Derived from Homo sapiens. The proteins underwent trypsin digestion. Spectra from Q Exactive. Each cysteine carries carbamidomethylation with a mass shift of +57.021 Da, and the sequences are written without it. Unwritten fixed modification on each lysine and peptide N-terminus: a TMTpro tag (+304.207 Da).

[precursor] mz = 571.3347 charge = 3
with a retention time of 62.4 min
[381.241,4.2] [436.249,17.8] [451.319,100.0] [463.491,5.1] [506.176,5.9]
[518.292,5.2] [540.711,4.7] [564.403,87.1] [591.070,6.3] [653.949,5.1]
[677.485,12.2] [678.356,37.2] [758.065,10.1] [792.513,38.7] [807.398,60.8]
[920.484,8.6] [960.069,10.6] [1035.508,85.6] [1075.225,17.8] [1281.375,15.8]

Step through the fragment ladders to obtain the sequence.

The precursor sits at m/z 571.3347 with charge 3+, so the neutral mass is 1710.982 Da.

In the y series, reading runs from the C-terminus and begins at water plus a proton (19.018):
y1 451.319: +432.301 = K(+304.21)
y2 564.403: +113.084 = L/I
y3 677.485: +113.082 = L/I
y4 792.513: +115.028 = D
Delta (MH+ - last y): 919.48 = residues not identified by this step

b series, read from the N-terminus, beginning at a proton (1.007):
b ion 678.356: +677.349 = residues not identified by this step
b ion 807.398: +129.042 = E
b ion 920.484: +113.086 = L/I
b ion 1035.508: +115.024 = D
Delta mass, final b ion to full peptide (MH+ minus water): 658.47 = residues not identified by this step

So far the sequence reads <677.349>ELDLLK, with masses in place of the unread parts. L = Leu or Ile.

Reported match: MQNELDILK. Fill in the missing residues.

- (tmtpro)-MQN: calculated 677.349, observed 677.349
Whole peptide: calculated 1710.984 Da, measured 1710.982.

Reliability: 0.99
Fragment matches:
y1: 451.319
y2: 564.403
y3: 677.485
b3: 678.356
y4: 792.513
b4: 807.398
b5: 920.484
b6: 1035.508